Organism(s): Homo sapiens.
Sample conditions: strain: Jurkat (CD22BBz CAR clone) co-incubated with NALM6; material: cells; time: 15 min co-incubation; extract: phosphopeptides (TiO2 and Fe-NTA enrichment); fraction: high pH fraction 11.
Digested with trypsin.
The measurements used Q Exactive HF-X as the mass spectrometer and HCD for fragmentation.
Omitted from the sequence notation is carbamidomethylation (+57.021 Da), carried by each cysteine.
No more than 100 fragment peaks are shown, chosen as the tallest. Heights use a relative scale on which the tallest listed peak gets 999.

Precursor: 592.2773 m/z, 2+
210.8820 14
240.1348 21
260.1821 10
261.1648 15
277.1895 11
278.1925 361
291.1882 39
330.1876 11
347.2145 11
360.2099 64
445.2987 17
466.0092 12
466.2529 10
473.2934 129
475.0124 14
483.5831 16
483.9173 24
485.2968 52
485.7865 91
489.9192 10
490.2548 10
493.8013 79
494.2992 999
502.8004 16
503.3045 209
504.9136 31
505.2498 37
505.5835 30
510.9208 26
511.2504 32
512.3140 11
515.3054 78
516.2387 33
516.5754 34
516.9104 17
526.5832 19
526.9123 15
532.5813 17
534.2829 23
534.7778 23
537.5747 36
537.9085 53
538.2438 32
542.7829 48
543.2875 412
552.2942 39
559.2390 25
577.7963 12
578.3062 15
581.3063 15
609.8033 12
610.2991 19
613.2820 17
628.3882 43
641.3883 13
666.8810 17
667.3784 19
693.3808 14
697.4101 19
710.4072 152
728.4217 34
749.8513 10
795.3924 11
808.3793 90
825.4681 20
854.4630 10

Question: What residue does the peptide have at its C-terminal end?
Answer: Arginine (R).

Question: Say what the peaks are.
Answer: precursor-H3PO4^2 543.29, y(2) 278.19, b(4)-H3PO4 473.29, b(7)-H3PO4 808.38, y(5)-H3PO4 515.31, b(3)-H3PO4 360.21, y(6)-H3PO4 628.39, b(2) 291.19, y(5) 613.28, y(2)-NH3 261.16, b(6)-H3PO4 641.39, y(3)-H3PO4 347.21, y(7)-H3PO4 795.39, y(2)-H2O 260.18

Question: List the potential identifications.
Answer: R(+6.02)QS(+79.97)LPAS(+79.97)PR(+6.02) 99%

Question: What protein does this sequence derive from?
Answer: MAP7 domain-containing protein 1 (MAP7D1, Q3KQU3), residues 440 to 448.